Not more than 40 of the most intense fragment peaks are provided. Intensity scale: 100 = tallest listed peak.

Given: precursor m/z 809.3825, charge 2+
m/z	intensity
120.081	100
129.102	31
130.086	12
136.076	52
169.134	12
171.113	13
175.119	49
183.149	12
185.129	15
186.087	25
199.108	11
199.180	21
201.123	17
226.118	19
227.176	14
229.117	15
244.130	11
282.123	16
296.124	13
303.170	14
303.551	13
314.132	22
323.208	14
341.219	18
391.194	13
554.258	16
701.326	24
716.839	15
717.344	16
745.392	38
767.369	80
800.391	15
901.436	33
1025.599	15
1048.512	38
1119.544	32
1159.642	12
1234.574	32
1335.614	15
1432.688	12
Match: ANPTDAFTVFYSER 99%
Modifications: none; Formula: C73H104N18O24; Theoretical neutral mass: 1616.7471 Da; Error: +2.1 ppm; Intensity explained: 60%; Backbone bonds with an ion: 11 of 13; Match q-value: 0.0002; Source protein: N-acyl-aliphatic-L-amino acid amidohydrolase (ACY1, F1MR63); Position in protein: 195-208
Fragment ions:
120.081 imm(F)
136.076 imm(Y)
171.113 internal-PT-CO
175.119 y1+
186.087 b2+
199.108 internal-PT
201.123 internal-TV
296.124 internal-PTD-H2O
314.132 internal-PTD
391.194 y3+
554.258 y4+
701.326 y5+
716.839 y12++
717.344 y12++ M+1
800.391 y6+
901.436 y7+
1048.512 y8+
1119.544 y9+
1234.574 y10+
1335.614 y11+
1432.688 y12+

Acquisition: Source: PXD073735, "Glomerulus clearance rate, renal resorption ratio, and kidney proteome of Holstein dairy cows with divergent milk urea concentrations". The biological source of the sample is Bos taurus. The digestion used trypsin. Acquisition was done on Q Exactive HF.